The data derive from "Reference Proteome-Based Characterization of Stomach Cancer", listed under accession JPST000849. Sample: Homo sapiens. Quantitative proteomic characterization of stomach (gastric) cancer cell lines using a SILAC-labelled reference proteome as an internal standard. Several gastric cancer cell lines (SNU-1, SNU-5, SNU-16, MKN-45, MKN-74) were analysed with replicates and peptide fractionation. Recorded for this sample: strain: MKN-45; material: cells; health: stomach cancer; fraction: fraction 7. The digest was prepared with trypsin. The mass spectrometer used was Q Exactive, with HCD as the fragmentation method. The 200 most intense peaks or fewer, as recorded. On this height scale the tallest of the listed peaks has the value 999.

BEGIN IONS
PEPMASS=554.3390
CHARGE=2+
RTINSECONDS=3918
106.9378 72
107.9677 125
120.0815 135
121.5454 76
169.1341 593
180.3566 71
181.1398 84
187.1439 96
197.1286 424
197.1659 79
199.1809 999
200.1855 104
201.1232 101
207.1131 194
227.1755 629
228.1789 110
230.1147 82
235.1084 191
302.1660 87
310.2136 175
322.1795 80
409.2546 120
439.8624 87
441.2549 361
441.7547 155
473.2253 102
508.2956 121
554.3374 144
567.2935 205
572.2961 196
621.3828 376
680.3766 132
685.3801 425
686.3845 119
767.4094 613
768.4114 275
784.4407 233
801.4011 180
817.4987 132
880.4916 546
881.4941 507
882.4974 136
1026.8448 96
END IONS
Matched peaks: PV-CO internal 169.13 | PV internal 197.13 | a2 199.18 | a2 iso1 200.19 | b2 227.18 | b2 iso1 228.18 | y2 302.17 | IPV internal 310.21 | y8-CH4SO 2+ 409.25 | y8 2+ 441.25 | y8 2+ iso1 441.75 | y4 473.23 | y5-CH4SO 508.30 | precursor 2+ 554.34 | y5 572.30 | y6-CH4SO 621.38 | y6 685.38 | y6 iso1 686.38 | y8-CH4SO 817.50
Candidate: LIPVLVNGM(+15.99)K(+8.01)
ID confidence: 99%
Modified residues: oxidation on M9 and a heavy SILAC label on K10; Chemical formula: C44[13C]6H90N10[15N]2O13S; Calculated mass: 1106.6613 Da; Matched intensity: 55%; Protein: Transportin-1 (TNPO1, Q92973); Residues: 308-317; Species: Homo sapiens; Residues whose order the peaks leave open: P3-V4, N7-G8, M9-K10